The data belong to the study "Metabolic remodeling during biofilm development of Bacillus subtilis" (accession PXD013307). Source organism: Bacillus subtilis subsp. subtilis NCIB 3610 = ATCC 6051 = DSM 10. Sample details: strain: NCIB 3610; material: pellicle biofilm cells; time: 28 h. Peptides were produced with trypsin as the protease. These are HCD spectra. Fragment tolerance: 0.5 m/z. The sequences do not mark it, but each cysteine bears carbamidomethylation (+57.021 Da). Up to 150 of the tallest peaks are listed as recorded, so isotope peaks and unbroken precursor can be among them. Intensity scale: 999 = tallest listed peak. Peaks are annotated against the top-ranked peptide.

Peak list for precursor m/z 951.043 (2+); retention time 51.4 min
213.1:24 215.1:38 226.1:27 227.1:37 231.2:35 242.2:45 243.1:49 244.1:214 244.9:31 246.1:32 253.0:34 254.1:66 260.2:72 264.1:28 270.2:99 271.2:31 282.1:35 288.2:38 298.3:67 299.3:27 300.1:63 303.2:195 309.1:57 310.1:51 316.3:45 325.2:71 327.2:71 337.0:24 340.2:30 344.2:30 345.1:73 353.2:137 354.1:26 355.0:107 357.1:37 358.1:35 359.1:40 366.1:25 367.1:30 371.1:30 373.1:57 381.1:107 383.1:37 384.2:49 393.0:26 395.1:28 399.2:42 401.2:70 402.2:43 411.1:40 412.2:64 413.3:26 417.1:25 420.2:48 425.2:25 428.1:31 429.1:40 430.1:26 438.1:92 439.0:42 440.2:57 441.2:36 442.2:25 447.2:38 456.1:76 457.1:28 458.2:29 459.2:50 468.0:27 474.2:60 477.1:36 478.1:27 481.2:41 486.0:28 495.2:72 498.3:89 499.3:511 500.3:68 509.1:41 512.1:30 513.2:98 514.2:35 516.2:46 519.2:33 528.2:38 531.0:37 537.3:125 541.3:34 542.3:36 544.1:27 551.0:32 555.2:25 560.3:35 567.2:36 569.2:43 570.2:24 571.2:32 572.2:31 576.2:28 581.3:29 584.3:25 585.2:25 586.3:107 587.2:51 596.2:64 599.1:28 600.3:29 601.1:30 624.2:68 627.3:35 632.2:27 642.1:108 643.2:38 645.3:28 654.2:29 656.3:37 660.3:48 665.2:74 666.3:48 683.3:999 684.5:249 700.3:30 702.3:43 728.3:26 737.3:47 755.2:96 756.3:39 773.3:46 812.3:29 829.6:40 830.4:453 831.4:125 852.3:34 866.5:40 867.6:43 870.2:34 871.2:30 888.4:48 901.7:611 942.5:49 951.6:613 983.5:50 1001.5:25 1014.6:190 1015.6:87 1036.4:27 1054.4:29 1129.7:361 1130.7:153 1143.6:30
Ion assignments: b2 227.1, y2 260.2, y4 474.2, b4 498.3, b5-H2O 537.3, b8 866.5
Peptide call: LIRDGVVIFEGEVDVLK
Conf.: near certain
Modified residues: none
Calculated monoisotopic mass: 1900.0670 Da
Cleavages seen: 5 of 16
From protein: Translation initiation factor IF-2 (infB, P17889)
Location: 658-674
Organism: Bacillus subtilis